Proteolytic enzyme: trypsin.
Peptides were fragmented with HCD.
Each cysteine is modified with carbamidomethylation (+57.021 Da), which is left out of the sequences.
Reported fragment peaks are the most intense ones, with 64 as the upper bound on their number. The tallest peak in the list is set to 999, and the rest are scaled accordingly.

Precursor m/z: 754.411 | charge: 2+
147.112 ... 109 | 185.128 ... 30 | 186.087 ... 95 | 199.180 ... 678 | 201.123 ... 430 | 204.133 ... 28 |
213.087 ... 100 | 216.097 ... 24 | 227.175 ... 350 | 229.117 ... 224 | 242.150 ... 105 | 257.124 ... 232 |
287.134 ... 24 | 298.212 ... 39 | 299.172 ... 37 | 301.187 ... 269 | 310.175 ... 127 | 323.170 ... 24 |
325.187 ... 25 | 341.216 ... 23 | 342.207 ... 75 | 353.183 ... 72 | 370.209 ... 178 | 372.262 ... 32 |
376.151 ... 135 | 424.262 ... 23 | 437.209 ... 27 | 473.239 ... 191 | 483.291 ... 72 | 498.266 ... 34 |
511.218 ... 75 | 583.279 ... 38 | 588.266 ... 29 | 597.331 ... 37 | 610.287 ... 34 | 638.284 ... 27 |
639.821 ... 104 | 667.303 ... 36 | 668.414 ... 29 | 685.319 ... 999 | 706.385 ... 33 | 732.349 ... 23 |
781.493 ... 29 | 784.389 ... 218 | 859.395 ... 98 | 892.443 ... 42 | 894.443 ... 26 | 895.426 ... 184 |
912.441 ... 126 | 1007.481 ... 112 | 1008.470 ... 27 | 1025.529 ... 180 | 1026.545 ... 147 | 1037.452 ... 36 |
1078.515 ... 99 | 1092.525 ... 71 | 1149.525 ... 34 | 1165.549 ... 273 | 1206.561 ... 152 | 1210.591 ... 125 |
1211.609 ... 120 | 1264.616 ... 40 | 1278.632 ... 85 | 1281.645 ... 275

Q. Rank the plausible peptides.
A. IIAGQIQVPDYYK
Certainty: 99%
Lower-ranked matches: none

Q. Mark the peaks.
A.
ion	m/z
y1	147.112
int. IA	185.128
int. GQ	186.087
a2	199.180
int. PD	213.087
b2	227.175
int. QI	242.150
int. AGQ	257.124
b3	298.212
int. GQI	299.172
y2	310.175
int. QVP	325.187
int. IQV	341.216
int. QIQ	370.209
int. PDY	376.151
y3	473.239
b5	483.291
y4	588.266
y5-H2O	667.303
y5	685.319
y6	784.389
y7-H2O	894.443
y7-NH3	895.426
y7	912.441
y8	1025.529
y11-NH3	1264.616
y11	1281.645

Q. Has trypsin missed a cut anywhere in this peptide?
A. It has none.